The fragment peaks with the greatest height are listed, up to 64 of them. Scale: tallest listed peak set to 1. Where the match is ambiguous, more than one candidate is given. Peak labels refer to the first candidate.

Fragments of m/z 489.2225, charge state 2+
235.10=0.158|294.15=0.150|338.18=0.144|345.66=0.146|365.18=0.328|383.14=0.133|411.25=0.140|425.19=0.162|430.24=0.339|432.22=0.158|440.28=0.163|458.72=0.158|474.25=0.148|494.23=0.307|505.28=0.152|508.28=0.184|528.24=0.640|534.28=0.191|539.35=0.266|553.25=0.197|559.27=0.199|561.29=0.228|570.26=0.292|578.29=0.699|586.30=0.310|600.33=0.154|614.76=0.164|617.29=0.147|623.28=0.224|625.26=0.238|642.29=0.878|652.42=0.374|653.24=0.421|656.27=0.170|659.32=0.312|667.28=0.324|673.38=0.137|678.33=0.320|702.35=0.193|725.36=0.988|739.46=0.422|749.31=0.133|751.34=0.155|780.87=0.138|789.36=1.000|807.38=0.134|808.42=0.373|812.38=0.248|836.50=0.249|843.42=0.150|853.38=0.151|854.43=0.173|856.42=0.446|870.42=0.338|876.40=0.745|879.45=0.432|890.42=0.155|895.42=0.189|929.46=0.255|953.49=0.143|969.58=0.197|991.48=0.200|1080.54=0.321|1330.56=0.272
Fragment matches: 294.15 y2 | 365.18 y3 | 528.24 y4 | 642.29 y5 | 789.36 y6 | 876.40 y7 | 625.26 y5-NH3 | 725.36 y6-CH4SO | 667.28 b6-NH3
Ranked matches:
  TSFNYAM(+15.99)K: firm, 99%
Formula: C43H64N10O14S
Error: -2.0 ppm
Explained intensity: 29%
Bond coverage: 6 of 7
Protein: NAD(P)H dehydrogenase [quinone] 1 (NQO1, P15559)
Protein's organism: Homo sapiens
Precursor neutral mass: 976.430 Da
Residues the ladder does not order: M7-K8

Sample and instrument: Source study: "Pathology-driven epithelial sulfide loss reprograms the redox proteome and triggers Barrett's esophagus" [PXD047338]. Derived from Homo sapiens. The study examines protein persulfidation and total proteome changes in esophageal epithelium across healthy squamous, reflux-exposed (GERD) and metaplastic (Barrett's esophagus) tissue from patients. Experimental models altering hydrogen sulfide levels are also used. The protease used was trypsin. Recorded on timsTOF Pro 2.